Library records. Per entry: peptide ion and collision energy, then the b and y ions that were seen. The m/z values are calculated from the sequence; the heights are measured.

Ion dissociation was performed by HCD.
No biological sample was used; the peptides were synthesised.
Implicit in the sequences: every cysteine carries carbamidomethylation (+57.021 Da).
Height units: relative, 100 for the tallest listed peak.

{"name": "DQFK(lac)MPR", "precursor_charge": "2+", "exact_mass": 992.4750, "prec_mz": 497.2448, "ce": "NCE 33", "mz_array": [175.119,244.093,272.172,302.168,375.702,391.161,403.212,603.328,750.397], "intensity_array": [21,41,41,2,5,5,45,67,100], "annotation": ["y1","b2","y2","y4++","y5++","b3","y3","y4","y5"]}

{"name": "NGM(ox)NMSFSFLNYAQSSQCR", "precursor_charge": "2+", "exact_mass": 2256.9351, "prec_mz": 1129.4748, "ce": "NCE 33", "mz_array": [175.119,319.107,433.150,564.190,970.425], "intensity_array": [94,100,59,54,32], "annotation": ["y1","b3","b4","b5","y16++"]}

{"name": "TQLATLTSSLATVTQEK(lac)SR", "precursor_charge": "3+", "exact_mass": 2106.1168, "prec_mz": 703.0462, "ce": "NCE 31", "mz_array": [175.119,230.114,231.637,262.151,296.158,343.198,360.188,414.235,460.246,462.267,591.310,602.830,628.366,646.346,719.368,729.414,816.446,820.416,903.478,919.484,1003.542,1020.532,1087.599,1091.569,1188.647,1204.653,1287.715,1291.685,1378.717], "intensity_array": [75,94,1,35,1,56,7,14,21,14,29,3,12,15,51,11,6,100,14,48,4,47,1,31,10,4,2,8,3], "annotation": ["y1","b2","y3++","y2","y4++","b3","y5++","b4","y7++","y3","y4","y10++","b6","y11++","y5","b7","b8","y6","b9","y7","y18++","y8","b11","y9","b12","y10","b13","y11","y12"]}

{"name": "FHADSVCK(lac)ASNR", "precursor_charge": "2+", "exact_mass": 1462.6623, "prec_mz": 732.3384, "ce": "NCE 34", "mz_array": [175.119,285.135,289.162,356.172,376.194,447.231,471.199,558.231,647.347,657.299], "intensity_array": [8,100,2,21,6,7,6,3,6,3], "annotation": ["y1","b2","y2","b3","y3","y4","b4","b5","y5","b6"]}

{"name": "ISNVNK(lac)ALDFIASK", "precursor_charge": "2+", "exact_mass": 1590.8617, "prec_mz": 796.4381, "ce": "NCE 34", "mz_array": [147.113,201.123,234.145,305.182,315.166,414.235,418.266,528.278,565.334,680.361,728.394,793.445,799.431,864.483,1027.542,1064.599,1178.642,1277.710,1287.694,1391.753,1478.785], "intensity_array": [29,20,41,60,86,24,27,20,45,44,12,58,8,100,5,48,90,16,3,7,7], "annotation": ["y1","b2","y2","y3","b3","b4","y4","b5","y5","y6","b6","y7","b7","y8","b9","y9","y10","y11","b11","y12","y13"]}

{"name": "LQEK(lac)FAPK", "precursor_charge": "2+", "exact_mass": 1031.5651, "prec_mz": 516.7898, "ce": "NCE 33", "mz_array": [147.113,242.150,244.166,315.203,331.697,371.193,396.219,460.248,462.271,571.309,662.387,791.430,919.488], "intensity_array": [26,39,75,34,3,7,1,3,25,4,24,100,29], "annotation": ["y1","b2","y2","y3","y5++","b3","y6++","y7++","y4","b4","y5","y6","y7"]}

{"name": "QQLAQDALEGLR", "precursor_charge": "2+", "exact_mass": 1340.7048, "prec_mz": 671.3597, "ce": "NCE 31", "mz_array": [175.119,257.124,345.224,370.208,387.211,441.246,451.241,474.267,486.759,569.304,587.351,607.330,658.388,773.415,868.452,901.474,972.511,1054.516,1085.595,1213.654], "intensity_array": [100,42,31,24,2,4,1,23,1,5,25,7,46,95,6,70,75,1,79,3], "annotation": ["y1","b2","y3","b3","y7++","b4","y8++","y4","y9++","b5","y5","y11++","y6","y7","b8","y8","y9","b10","y10","y11"]}

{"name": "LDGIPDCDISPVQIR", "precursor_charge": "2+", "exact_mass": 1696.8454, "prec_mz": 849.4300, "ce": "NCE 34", "mz_array": [175.119,229.118,286.140,288.203,399.224,416.262,612.383,650.322,699.415,812.499,927.526,1087.556,1202.583,1282.598,1299.636], "intensity_array": [17,21,64,3,2,3,24,15,34,25,12,24,14,3,100], "annotation": ["y1","b2","b3","y2","b4","y3","y5","y11++","y6","y7","y8","y9","y10","b12","y11"]}

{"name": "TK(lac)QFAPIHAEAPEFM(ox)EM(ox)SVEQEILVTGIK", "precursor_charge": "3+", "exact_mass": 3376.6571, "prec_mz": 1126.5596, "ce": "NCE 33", "mz_array": [147.113,260.197,302.171,317.218,418.266,430.230,517.334,577.298,630.419,633.828,648.335,743.503,872.545,893.927,995.531,1000.604,1066.568,1075.482,1129.646,1195.611,1228.715,1266.648,1315.747,1462.782,1492.743,1591.825,1639.812], "intensity_array": [21,10,70,25,100,41,43,14,39,4,14,20,23,4,12,32,14,5,59,38,25,65,35,9,27,5,12], "annotation": ["y1","y2","b2","y3","y4","b3","y5","b4","y6","b11++","b5","y7","y8","b15++","b8","y9","b9","b18++","y10","b10","y11","b11","y12","y13","b13","y14","b14"]}

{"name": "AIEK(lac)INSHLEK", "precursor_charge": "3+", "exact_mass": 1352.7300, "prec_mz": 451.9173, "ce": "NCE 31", "mz_array": [147.113,185.128,276.155,314.171,389.239,414.727,420.732,483.256,514.287,520.790,526.298,585.312,604.320,613.330,727.373,741.414,828.446,840.457,1040.573], "intensity_array": [100,63,27,8,47,5,16,7,2,41,11,23,15,31,39,4,3,51,2], "annotation": ["y1","b2","y2","b3","y3","b7++","y7++","b8++","b4","y8++","y4","y9++","b10++","y5","y6","b6","b7","y7","y8"]}

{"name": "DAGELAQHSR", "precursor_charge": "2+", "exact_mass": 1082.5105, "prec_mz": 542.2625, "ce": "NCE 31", "mz_array": [175.119,187.071,244.093,262.151,299.656,356.198,373.135,399.210,420.720,449.230,484.749,486.219,557.257,598.306,685.315,711.390,840.432,897.454], "intensity_array": [100,59,33,16,26,42,44,33,70,47,18,3,15,65,2,31,11,46], "annotation": ["y1","b2","b3","y2","y5++","y6++","b4","y3","y7++","y8++","y9++","b5","b6","y5","b7","y6","y7","y8"]}

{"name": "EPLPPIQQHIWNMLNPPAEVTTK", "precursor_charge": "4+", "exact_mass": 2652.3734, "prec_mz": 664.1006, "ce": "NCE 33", "mz_array": [147.113,227.103,248.160,349.208,373.208,421.735,577.319,577.322,648.356,727.383,745.409,792.903,842.462,939.980,956.505,1040.552], "intensity_array": [15,7,9,6,19,79,7,7,10,25,72,9,100,12,26,7], "annotation": ["y1","b2","y2","y3","y7++","y8++","y5","b10++","y6","b12++","y7","b13++","y8","y16++","y9","b9"]}

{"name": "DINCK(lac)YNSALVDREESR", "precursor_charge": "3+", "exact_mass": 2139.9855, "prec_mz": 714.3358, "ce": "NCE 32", "mz_array": [175.119,229.118,262.151,338.672,343.161,391.194,445.720,503.192,520.236,537.781,581.297,638.318,676.337,719.850,819.908,866.371,940.428,980.414,1067.446], "intensity_array": [41,24,20,9,17,1,7,2,4,10,5,43,7,100,42,1,2,1,1], "annotation": ["y1","b2","y2","y5++","b3","y3","y7++","b4","y4","y9++","y10++","y11++","y5","y12++","y13++","b6","b15++","b7","b8"]}